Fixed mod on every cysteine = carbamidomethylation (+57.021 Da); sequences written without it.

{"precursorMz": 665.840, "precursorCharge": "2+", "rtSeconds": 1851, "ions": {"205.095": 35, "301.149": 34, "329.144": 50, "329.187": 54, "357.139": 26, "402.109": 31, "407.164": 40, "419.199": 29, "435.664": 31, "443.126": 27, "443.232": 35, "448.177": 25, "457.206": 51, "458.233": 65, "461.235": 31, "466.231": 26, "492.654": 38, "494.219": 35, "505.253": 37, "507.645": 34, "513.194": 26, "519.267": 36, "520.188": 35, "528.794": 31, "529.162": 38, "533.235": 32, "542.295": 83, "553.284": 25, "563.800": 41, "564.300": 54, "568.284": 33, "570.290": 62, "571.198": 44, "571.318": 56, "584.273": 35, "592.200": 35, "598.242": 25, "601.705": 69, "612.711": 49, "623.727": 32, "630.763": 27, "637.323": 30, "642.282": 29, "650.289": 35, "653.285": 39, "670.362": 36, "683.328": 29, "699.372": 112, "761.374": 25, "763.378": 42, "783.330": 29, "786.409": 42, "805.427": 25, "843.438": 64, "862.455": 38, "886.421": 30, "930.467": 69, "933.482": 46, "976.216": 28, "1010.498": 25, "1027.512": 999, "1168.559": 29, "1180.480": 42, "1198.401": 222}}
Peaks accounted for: 329.187 is y3 +PGR; 458.233 is y4 +E; 571.318 is y5 +I; 699.372 is y7 +GA; 786.409 is y8 +S; 843.438 is y9 +G; 930.467 is y10 +S; 1027.512 is y11 +P; 563.800 is y12++ +V; 637.323 is y13++ +F; 205.095 is b2 +GF; 1010.498 is y11-NH3; 505.253 is y11-H2O++; 329.144 is int PSGS; 457.206 is int PSGSGA; 564.300 is y12++ iso1
Peptide: GFVPSGSGAIEPGR, 0.99
Molecular formula: C58H91N17O19
Intensity explained: 49%
Backbone bonds with an ion: 10 of 13
Taxon: Caulobacter vibrioides
Peptide ends: one end was not made by the enzyme

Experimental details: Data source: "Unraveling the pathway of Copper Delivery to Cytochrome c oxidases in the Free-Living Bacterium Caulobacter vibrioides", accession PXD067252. Species: Caulobacter vibrioides NA1000. Conditions of this sample: strain: NA1000; material: whole cells. Peptides were produced with trypsin as the protease. Mass spectrometer: timsTOF Pro.